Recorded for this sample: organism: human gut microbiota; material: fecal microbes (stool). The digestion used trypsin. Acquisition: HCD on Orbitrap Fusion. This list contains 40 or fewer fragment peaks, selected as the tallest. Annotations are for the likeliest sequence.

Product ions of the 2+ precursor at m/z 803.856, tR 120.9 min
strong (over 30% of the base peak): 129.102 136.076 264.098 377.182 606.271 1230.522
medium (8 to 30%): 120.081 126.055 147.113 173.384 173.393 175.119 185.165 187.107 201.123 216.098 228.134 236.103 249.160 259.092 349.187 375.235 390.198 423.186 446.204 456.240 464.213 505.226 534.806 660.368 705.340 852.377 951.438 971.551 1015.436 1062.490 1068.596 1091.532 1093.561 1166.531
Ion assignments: 147.113 [y1] | 390.198 [y3] | 505.226 [y4] | 606.271 [y5] | 705.340 [y6] | 852.377 [y7] | 1015.436 [y8] | 1230.522 [y10] | 264.098 [b2] | 377.182 [b3] | 464.213 [b4] | 129.102 [y1-H2O] | 951.438 [y8-CH4SO] | 1166.531 [y10-CH4SO] | 446.204 [b4-H2O] | 236.103 [a2] | 349.187 [a3] | 201.123 [internal LS] | 216.098 [internal SQ] | 136.076 [immonium Y]
Possible sequences:
1) [+43.0058]-GYLSQYM[+15.9949]VTDNEK 0.85
2) none of these 0.15
Modifications: carbamylation on the N-terminus and oxidation on M7; Elemental formula: C68H103N17O26S; Explained intensity: 67%; Bond coverage: 10 of 12; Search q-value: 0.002; Measured neutral mass: 1605.697 Da; Residues whose order the peaks leave open: G1-Y2, N11-E12